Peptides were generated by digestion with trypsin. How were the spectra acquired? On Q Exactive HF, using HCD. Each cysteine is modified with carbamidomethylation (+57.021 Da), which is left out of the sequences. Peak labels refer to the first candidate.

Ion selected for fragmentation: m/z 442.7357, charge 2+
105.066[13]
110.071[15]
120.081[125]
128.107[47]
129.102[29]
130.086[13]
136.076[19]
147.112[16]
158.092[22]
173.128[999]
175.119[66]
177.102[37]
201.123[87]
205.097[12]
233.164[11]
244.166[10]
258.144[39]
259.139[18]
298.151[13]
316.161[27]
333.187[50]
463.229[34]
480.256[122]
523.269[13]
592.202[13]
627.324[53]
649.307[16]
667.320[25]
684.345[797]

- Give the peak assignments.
  imm. F (120.081); y1-NH3 (158.092); a2 (173.128); y1 (175.119); internal GF-CO (177.102); b2 (201.123); internal GF (205.097); b3 (258.144); y2-NH3 (259.139); y3-NH3 (316.161); y3 (333.187); y4-NH3 (463.229); y4 (480.256); y5 (627.324); y6-NH3 (667.320); y6 (684.345)

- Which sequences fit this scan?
  SIGFFGTR - 0.99

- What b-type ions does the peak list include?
  b2 and b3.

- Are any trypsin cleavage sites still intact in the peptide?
  Missed cleavages: none.

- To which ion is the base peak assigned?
  The peak at m/z 173.128 is the ion a2, which here means the first 2 residues (SI), charge 1+, minus CO.